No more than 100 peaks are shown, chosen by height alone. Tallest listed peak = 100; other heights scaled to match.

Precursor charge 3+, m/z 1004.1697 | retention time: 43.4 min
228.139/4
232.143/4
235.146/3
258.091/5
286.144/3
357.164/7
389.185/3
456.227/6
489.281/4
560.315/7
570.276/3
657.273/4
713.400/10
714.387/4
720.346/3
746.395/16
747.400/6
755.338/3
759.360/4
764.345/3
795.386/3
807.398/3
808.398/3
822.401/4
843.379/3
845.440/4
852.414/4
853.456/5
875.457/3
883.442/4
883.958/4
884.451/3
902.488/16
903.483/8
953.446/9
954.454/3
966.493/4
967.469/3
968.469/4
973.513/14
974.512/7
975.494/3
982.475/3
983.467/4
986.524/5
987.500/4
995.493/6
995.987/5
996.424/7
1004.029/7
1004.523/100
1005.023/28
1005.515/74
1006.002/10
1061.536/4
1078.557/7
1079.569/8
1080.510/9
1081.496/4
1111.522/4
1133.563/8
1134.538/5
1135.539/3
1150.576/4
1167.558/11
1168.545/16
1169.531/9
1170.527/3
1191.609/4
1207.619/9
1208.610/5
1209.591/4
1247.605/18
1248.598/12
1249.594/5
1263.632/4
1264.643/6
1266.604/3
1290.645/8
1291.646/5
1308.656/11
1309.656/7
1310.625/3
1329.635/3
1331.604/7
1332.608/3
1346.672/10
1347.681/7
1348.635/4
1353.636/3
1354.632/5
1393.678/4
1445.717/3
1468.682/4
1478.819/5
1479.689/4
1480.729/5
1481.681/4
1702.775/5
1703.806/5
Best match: VAGVETQHGSIQTPC[+57.0215]VVNC[+57.0215]AGVWASAVGR, probability 99%
Calculated monoisotopic mass: 3009.4549 Da | Error: +10.7 ppm | Share of listed intensity explained: 28% | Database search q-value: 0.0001 | Source protein: Sarcosine dehydrogenase, mitochondrial (SARDH, Q9UL12) | Location: 252-280
Peak identities: 228.139 is b3+, 232.143 is y2+, 286.144 is int GVE, 357.164 is int PC[+57.0215]V, 456.227 is int PC[+57.0215]VV, 489.281 is y5+, 560.315 is y6+, 570.276 is int PC[+57.0215]VVN, 746.395 is y7+, 747.400 is y7+ isotope, 822.401 is b8+, 902.488 is y9+, 973.513 is y10+, 974.512 is y10+ isotope, 1061.536 is b11-H2O+, 1079.569 is b11+, 1133.563 is y11+, 1207.619 is b12+, 1247.605 is y12+, 1290.645 is b13-H2O+, 1291.646 is b13-H2O+ isotope, 1308.656 is b13+, 1309.656 is b13+ isotope, 1329.635 is y13-NH3+, 1331.604 is b26-H2O++, 1346.672 is y13+, 1347.681 is y13+ isotope, 1445.717 is y14+

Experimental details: Taxon: Homo sapiens. Sample conditions: material: kidney biopsy, formalin-fixed paraffin-embedded; clinical group: focal segmental glomerulosclerosis (children). Protease for the digest: trypsin. Peptides were fragmented with HCD and the spectra were recorded on Q Exactive HF.